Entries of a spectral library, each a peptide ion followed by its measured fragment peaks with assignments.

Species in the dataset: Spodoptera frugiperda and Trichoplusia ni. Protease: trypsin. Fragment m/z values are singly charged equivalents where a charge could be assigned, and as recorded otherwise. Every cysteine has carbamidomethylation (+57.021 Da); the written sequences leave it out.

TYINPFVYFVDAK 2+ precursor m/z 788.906
120.0801, 4 imm F
129.1017, 4 y1-H2O
136.0757, 9 imm Y
193.9277, 4
218.1501, 5 y2
228.1341, 7 internal-IN
237.1236, 100 a2
239.4757, 4
245.1281, 16 internal-PF
265.1184, 69 b2
266.9178, 4
269.5408, 4
333.1753, 7 y3
344.1971, 16 internal-PFV
378.2026, 6 b3
432.2483, 7 y4
529.0190, 4
579.3148, 15 y5
621.2962, 6
654.3248, 6 internal-PFVYF
742.3747, 37 y6
802.4103, 5
841.4453, 23 y7
868.4287, 7
961.1083, 5
1086.5579, 33
1087.5854, 6
1199.6138, 25 y10
1278.1903, 6
1312.7006, 8 y11
1381.8903, 6
1398.2632, 6
2169.1489, 44
Est. probability: 99%

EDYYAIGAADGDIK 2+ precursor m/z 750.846
129.1024, 3 y1-H2O
130.0863, 1 y1-NH3
136.0760, 62 imm Y
147.1129, 7 y1
178.2107, 3
181.0619, 1
185.1279, 1 internal-AI
199.0714, 4
200.1031, 2 internal-GAA
207.1118, 1 internal-YA-CO
217.0812, 3 a2
227.0660, 10 b2-H2O
235.1077, 5 internal-YA
242.1509, 2 internal-AIG
245.0770, 36 b2
251.1025, 3 internal-DY-CO
260.1969, 19 y2
279.0979, 5 internal-DY
288.0851, 2 internal-DGD
299.1393, 12 internal-YY-CO
313.1878, 3 internal-AIGA
315.1310, 4 internal-GAAD
316.1142, 4
327.1324, 9 internal-YY
344.1253, 1
359.1217, 6 internal-ADGD
362.1356, 7
364.1511, 1
375.2243, 3 y3
383.1938, 3
390.1286, 10 b3-H2O
398.1744, 7 internal-YYA
408.1405, 26 b3
424.1507, 2
428.2140, 1
430.1553, 3
432.2455, 25 y4
434.1552, 4
442.1606, 9 internal-DYY
469.1720, 4
470.1621, 1
479.1781, 6
482.2617, 4
487.1783, 12
513.1995, 7 internal-DYYA
525.1976, 11
539.2819, 7
541.1943, 1
543.2152, 5
547.2745, 15 y5
553.1945, 11 b4-H2O
554.1852, 2
571.2054, 6 b4
572.2713, 3
597.2241, 3
600.2639, 15
614.2426, 7 a5
618.3118, 19 y6
624.2310, 6 b5-H2O
642.2430, 8 b5
671.3013, 7
689.3473, 14 y7
713.3401, 2
728.3609, 1 y8-H2O
746.3685, 100 y8
784.3773, 1
834.3621, 1
859.4522, 59 y9
912.4850, 1 y10-H2O
914.4306, 1
930.4896, 61 y10
1093.5511, 23 y11
1142.5985, 1
1256.6146, 5 y12
1436.7390, 3
1500.7455, 5
Est. probability: 99%